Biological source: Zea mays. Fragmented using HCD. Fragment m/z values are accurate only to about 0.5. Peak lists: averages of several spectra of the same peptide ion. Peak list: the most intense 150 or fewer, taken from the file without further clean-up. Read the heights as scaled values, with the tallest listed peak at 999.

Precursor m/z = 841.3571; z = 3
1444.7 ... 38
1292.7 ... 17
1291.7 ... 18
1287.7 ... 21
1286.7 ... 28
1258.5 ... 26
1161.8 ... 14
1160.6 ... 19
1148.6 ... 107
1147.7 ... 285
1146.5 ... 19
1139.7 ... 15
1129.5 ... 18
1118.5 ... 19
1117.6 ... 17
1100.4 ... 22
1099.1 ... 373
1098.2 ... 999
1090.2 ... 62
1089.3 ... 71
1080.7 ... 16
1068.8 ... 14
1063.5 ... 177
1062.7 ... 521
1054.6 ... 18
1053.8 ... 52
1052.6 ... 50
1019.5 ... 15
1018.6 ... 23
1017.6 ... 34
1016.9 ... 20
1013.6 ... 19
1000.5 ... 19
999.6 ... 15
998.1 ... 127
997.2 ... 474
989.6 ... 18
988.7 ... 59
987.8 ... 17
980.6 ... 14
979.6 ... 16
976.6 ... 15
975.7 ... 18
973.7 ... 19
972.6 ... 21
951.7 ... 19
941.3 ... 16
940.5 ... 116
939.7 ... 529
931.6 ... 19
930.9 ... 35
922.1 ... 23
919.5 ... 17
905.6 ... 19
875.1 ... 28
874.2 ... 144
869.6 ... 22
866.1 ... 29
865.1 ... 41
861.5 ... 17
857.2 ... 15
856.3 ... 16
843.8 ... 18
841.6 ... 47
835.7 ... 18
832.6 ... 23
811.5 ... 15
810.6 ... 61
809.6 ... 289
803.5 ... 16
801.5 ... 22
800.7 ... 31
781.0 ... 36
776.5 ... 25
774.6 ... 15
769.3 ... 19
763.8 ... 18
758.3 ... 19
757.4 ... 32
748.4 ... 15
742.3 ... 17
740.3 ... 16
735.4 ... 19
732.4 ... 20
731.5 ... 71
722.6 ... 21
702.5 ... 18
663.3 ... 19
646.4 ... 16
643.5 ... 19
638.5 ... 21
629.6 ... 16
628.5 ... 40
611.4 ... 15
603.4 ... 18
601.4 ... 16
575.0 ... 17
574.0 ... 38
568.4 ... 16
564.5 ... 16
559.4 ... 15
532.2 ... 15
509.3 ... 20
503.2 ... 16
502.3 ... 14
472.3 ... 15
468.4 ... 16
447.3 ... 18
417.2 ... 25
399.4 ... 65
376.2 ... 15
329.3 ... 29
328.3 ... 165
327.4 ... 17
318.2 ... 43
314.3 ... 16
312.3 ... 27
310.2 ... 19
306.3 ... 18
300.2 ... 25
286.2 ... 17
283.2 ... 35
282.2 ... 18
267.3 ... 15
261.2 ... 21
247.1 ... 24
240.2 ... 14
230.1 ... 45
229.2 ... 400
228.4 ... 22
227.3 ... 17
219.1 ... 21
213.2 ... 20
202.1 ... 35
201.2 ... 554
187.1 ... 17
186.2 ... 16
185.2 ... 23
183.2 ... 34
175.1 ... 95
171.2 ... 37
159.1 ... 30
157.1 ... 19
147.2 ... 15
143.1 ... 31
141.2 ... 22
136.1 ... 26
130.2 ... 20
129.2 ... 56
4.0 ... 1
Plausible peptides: {"DLVAMDMEGVWEEMEEC(cam)HRR": "near certain"}
Mods: carbamidomethylation on C17; Molecular formula: C103H160N30O36S4; Share of listed intensity explained: 58%; Backbone bonds with an ion: 14 of 19
Peak labels: 159.1 immonium W; 175.1 y1; 201.2 a2; 229.2 b2; 300.2 a3; 328.3 b3; 399.4 b4; 509.3 y7²⁺; 574.0 y8²⁺; 628.5 y4; 629.6 y4 isotope; 731.5 y10²⁺; 757.4 y5; 758.3 y5 isotope; 776.5 b7; 781.0 y11²⁺; 809.6 y12²⁺; 874.2 y13²⁺; 939.7 y14²⁺; 997.2 y15²⁺; 1017.6 y7; 1018.6 y7 isotope; 1062.7 y16²⁺; 1098.2 y17²⁺; 1147.7 y18²⁺; 1258.5 y9-NH3